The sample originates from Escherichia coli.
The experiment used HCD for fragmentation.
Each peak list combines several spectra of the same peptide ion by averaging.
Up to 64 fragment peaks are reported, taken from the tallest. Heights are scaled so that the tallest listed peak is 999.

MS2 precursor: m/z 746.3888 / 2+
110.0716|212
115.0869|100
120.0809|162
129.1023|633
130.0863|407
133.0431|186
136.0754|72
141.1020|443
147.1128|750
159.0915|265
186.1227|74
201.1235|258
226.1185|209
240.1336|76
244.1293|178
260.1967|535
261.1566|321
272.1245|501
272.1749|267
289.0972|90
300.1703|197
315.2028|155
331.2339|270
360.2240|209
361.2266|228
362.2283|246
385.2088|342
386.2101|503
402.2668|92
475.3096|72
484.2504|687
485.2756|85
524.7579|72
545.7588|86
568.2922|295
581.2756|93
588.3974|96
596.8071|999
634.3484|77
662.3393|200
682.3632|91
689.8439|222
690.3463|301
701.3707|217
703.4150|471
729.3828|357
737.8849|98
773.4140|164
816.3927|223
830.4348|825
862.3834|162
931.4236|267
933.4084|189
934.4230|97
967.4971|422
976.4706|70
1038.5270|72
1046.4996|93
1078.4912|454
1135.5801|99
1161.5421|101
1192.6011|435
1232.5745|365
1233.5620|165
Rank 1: LWGPAHGGANEAALK (0.99)
PTMs: none; Calculated mass: 1490.7630 Da; Cleavages seen: 11 of 14; From protein: Citrate synthase (gltA, P0ABH7)
Interpreted peaks: {"110.0716": "H immonium", "129.1023": "y1-H2O", "130.0863": "y1-NH3", "147.1128": "y1", "159.0915": "W immonium", "226.1185": "internal GPA", "260.1967": "y2", "272.1245": "internal EAA", "272.1749": "a2", "300.1703": "b2", "331.2339": "y3", "385.2088": "internal EAAL", "402.2668": "y4", "484.2504": "y10 2+", "545.7588": "b11 2+", "568.2922": "y12 2+", "581.2756": "b12 2+", "596.8071": "y13 2+", "634.3484": "a6", "662.3393": "b6", "689.8439": "y14 2+", "690.3463": "y14 2+ M+1", "773.4140": "y8", "830.4348": "y9", "967.4971": "y10", "1038.5270": "y11", "1135.5801": "y12", "1161.5421": "b12", "1192.6011": "y13", "1232.5745": "b13", "1233.5620": "b13 M+1"}